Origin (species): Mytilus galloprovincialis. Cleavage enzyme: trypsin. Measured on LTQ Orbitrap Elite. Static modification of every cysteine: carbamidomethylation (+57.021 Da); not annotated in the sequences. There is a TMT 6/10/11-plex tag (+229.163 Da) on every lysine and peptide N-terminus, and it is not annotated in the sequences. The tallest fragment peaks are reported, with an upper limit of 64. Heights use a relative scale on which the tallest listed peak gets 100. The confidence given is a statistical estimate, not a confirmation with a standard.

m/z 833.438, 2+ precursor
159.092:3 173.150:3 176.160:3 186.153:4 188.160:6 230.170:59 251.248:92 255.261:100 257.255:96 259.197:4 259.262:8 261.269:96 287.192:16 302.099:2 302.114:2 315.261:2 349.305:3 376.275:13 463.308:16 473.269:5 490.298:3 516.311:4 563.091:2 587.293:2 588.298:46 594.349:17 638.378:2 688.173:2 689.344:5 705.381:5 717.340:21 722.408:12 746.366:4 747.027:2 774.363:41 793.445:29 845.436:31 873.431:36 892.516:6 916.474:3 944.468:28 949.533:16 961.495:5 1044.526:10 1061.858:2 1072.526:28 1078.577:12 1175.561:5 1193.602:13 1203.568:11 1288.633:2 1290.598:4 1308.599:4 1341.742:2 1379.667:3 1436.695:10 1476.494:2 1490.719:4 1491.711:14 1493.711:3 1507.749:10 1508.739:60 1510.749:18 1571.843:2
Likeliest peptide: GWDEGVAQMSK (prob. 99%)
Modifications: only the fixed ones; Formula: C67[13C]8H118N16[15N]2O22S; Matched intensity: 46%; Cleavages seen: 10 of 10; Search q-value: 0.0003
Explained peaks: 376.275 [y1 +K] | 463.308 [y2 +S] | 594.349 [y3 +M] | 722.408 [y4 +Q] | 793.445 [y5 +A] | 892.516 [y6 +V] | 949.533 [y7 +G] | 1078.577 [y8 +E] | 1193.602 [y9 +D] | 287.192 [b1 +G] | 473.269 [b2 +W] | 588.298 [b3 +D] | 717.340 [b4 +E] | 774.363 [b5 +G] | 873.431 [b6 +V] | 944.468 [b7 +A] | 1072.526 [b8 +Q] | 1203.568 [b9 +M] | 1290.598 [b10 +S] | 705.381 [y4-NH3] | 259.197 [a1] | 689.344 [a4] | 746.366 [a5] | 845.436 [a6] | 916.474 [a7] | 1044.526 [a8] | 302.099 [int DEG] | 159.092 [imm W] | 230.170 [tag ion]